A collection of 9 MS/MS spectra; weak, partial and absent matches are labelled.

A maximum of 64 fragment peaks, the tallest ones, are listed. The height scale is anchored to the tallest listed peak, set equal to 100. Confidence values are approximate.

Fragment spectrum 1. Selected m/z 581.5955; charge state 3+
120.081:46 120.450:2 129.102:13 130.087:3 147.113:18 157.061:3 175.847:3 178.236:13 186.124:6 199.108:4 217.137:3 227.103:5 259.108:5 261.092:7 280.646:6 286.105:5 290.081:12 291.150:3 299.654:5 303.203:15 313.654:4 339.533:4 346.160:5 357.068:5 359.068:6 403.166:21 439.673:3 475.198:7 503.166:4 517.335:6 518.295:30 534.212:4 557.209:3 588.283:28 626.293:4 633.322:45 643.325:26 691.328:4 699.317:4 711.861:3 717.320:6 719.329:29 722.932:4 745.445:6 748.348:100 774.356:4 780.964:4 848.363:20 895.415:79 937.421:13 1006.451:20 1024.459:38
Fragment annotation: y(1) +K (147.11); y(3) +GV (303.20); y(5) +SQ (518.30); y(6) +D (633.32); y(7) +D (748.35); y(8) +F (895.42); y(9) +E (1024.46); y(12)++ +ELM (699.32); b(2) +GK (186.12); b(4) +C[+57.0215]E (475.20); b(5) +L (588.28); b(6) +M (719.33); b(7) +E (848.36); y(1)-H2O (129.10); y(1)-NH3 (130.09); y(9)-H2O (1006.45); a(6) (691.33); int. ME (261.09); int. C[+57.0215]E (290.08); int. C[+57.0215]EL (403.17); imm F (120.08)
Leading candidate: GKC[+57.0215]ELMEFDDSQGVK
Assignment confidence: 0.99
Error: -0.3 ppm
Species: Trichoplusia ni

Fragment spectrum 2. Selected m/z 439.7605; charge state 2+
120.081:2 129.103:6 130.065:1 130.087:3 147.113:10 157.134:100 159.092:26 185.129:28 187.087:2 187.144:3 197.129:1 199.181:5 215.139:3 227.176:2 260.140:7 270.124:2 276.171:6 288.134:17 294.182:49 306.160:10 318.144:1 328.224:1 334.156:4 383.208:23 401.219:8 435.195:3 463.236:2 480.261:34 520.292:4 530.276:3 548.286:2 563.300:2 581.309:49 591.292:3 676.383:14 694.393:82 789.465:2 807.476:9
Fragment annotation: y(1) +K (147.11); y(2) +F (294.18); y(3) +W (480.26); y(4) +T (581.31); y(5) +L (694.39); y(6) +L (807.48); b(2) +AL (185.13); y(1)-H2O (129.10); y(1)-NH3 (130.09); y(2)-H2O (276.17); y(3)-NH3 (463.24); y(4)-H2O (563.30); y(5)-H2O (676.38); y(6)-H2O (789.47); a(2) (157.13); int. LT-CO (187.14); int. LT-H2O (197.13); int. LL-CO (199.18); int. LT (215.14); int. LL (227.18); int. TW-CO (260.14); int. TW-H2O (270.12); int. TW (288.13); int. WF-CO (306.16); int. LLT (328.22); int. WF (334.16); int. LTW-H2O (383.21); int. LTW (401.22); int. LTWF (548.29); imm F (120.08); imm W (159.09)
Leading candidate: ALLTWFK
Assignment confidence: 0.99
Error: +0.3 ppm
Species: Trichoplusia ni

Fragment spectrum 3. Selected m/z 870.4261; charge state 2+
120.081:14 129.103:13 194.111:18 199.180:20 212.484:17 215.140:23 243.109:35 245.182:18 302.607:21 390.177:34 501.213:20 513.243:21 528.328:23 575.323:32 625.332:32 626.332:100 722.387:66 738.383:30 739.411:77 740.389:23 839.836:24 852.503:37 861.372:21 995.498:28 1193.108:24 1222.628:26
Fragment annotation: y(6) (738.38); y(8) +QE (995.50); y(10) +NI (1222.63); b(3) +AGN (243.11); b(4) +F (390.18); y(1)-H2O (129.10); y(5)-CH4SO (575.32); b(5)-NH3 (501.21); imm F (120.08)
Leading candidate: AGNFQNIQEVLTM[+15.9949]MK
Assignment confidence: 0.50
Next best: AGNFQNIQEVLTMM[+15.9949]K - 0.40
Too few site-determining ions to place the modification firmly.
Species: Trichoplusia ni

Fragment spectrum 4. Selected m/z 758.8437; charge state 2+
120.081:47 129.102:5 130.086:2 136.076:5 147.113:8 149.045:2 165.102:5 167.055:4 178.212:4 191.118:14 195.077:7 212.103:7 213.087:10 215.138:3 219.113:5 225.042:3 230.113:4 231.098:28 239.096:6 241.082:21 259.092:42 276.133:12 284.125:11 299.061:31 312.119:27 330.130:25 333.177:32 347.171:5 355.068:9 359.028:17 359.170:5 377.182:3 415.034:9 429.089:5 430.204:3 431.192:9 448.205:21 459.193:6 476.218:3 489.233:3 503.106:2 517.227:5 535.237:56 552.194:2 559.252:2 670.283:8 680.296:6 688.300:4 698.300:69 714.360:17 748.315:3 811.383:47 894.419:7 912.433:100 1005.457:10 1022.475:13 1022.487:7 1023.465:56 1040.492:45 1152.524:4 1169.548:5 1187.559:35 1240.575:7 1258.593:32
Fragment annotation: y(1) +K (147.11); y(3) +GE (333.18); y(4) +D (448.21); y(5) +S (535.24); y(6) +Y (698.30); y(7) +L (811.38); y(8) +T (912.43); y(9) +Q (1040.49); y(10) +F (1187.56); y(11) +A (1258.59); b(2) +EE (259.09); b(3) +A (330.13); y(1)-H2O (129.10); y(1)-NH3 (130.09); y(5)-H2O (517.23); y(6)-H2O (680.30); y(8)-H2O (894.42); y(9)-H2O (1022.48); y(9)-NH3 (1023.47); y(10)-H2O (1169.55); y(11)-H2O (1240.58); b(2)-H2O (241.08); b(3)-H2O (312.12); b(6)-H2O (688.30); a(2) (231.10); int. AF-CO (191.12); int. QT-H2O (212.10); int. TL (215.14); int. AF (219.11); int. QT (230.11); int. FQ (276.13); int. AFQ (347.17); int. FQT-H2O (359.17); int. FQT (377.18); imm F (120.08); imm Y (136.08)
Leading candidate: EEAFQTLYSDGEK
Assignment confidence: 0.99
Error: -0.0 ppm
Species: Trichoplusia ni

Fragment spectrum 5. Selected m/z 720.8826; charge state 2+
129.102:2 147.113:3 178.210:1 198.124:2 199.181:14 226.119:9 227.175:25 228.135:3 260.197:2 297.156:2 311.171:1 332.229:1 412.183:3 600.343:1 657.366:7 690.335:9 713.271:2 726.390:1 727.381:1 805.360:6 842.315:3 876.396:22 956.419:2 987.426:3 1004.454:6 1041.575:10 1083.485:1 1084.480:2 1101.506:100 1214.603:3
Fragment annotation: y(1) +K (147.11); y(2) +L (260.20); y(6) (690.34); y(7) +D (805.36); y(8) +A (876.40); y(9) +Q (1004.45); y(10) +P (1101.51); b(2) +LL (227.18); y(1)-H2O (129.10); y(9)-NH3 (987.43); y(10)-NH3 (1084.48); a(2) (199.18); int. PQ-CO (198.12); int. PQ (226.12); int. PQA (297.16); int. PQAD (412.18)
Leading candidate: LLIPQADGEDELK
Assignment confidence: 0.99
Error: -0.1 ppm
Species: Trichoplusia ni

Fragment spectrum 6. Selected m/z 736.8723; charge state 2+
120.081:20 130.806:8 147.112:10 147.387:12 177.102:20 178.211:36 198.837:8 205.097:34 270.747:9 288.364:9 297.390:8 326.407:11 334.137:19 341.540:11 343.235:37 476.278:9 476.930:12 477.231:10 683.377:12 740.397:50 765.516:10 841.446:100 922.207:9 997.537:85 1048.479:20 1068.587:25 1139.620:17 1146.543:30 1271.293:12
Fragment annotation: y(1) +K (147.11); y(3) +PV (343.24); y(7) (683.38); y(8) +G (740.40); y(9) +T (841.45); y(11) +GV (997.54); y(12) +A (1068.59); y(13) +A (1139.62); b(2) +GF (205.10); b(3) +E (334.14); a(2) (177.10); imm F (120.08)
Leading candidate: GFEAAGVTGPGGEPVK
Assignment confidence: 0.99
Error: -0.4 ppm
Species: Trichoplusia ni

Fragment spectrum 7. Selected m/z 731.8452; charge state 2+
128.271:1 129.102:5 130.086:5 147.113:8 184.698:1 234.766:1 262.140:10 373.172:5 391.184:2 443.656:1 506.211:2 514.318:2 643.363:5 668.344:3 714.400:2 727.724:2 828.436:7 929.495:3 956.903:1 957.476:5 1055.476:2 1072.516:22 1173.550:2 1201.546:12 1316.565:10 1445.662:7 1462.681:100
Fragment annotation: y(1) +K (147.11); y(2) +D (262.14); y(3) +E (391.18); y(4) +D (506.21); b(4) (514.32); b(5) +E (643.36); b(6) +A (714.40); b(7) +N (828.44); b(8) +E (957.48); b(9) +D (1072.52); b(10) +E (1201.55); b(11) +D (1316.57); y(1)-H2O (129.10); y(1)-NH3 (130.09); y(3)-H2O (373.17); b(9)-NH3 (1055.48); a(8) (929.50); prec (1462.68)
Leading candidate: RLLMEANEDEDK
Assignment confidence: 0.99
Error: -0.8 ppm
Species: Trichoplusia ni

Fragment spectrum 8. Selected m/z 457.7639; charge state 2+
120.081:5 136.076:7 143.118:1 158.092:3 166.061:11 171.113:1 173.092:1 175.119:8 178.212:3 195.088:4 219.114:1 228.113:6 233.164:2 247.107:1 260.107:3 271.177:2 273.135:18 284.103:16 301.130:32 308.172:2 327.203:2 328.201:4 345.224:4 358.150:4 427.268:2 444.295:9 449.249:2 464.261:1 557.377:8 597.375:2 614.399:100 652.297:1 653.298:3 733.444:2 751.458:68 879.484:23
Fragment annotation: y(1) +R (175.12); y(4) +GVI (444.30); y(5) +L (557.38); y(6) +G (614.40); y(7) +H (751.46); b(2) +YH (301.13); b(3) +G (358.15); y(1)-NH3 (158.09); y(2)-NH3 (271.18); y(4)-NH3 (427.27); y(6)-NH3 (597.38); a(2) (273.14); prec-NH3++ (449.25); int. GL-CO (143.12); int. GL (171.11); int. HG (195.09); int. HGL (308.17); int. GLGV (327.20); imm Y (136.08)
Leading candidate: YHGLGVIR
Assignment confidence: 0.98
Error: -0.2 ppm
Species: Trichoplusia ni

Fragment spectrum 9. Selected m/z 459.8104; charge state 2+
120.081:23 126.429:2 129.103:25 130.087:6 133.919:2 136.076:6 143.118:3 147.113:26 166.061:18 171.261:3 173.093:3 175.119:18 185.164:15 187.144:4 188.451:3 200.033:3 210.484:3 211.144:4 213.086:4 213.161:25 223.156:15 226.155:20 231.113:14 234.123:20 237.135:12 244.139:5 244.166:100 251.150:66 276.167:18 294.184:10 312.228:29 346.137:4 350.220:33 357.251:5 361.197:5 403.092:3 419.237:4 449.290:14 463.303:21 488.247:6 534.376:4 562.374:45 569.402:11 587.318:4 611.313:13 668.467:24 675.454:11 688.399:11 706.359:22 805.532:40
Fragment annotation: y(1) +K (147.11); y(2) +P (244.17); y(3) +I (357.25); y(5) +LV (569.40); y(6) +V (668.47); y(7) +H (805.53); b(2) +LH (251.15); b(3) +V (350.22); b(4) +L (463.30); b(5) +V (562.37); b(6) +I (675.45); y(1)-H2O (129.10); y(1)-NH3 (130.09); y(2)-H2O (226.16); a(2) (223.16); a(5) (534.38); int. VL-CO (185.16); int. IP (211.14); int. VL (213.16); int. HV (237.14); int. VLV (312.23); int. HVLV (449.29)
Leading candidate: LHVLVIPK
Assignment confidence: 0.99
Error: +0.0 ppm
Species: Trichoplusia ni

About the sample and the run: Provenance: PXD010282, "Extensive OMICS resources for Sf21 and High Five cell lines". Organisms in this study: Spodoptera frugiperda and Trichoplusia ni. For digestion, trypsin was used. Fragments with a clear isotope pattern were recalculated as singly charged ions.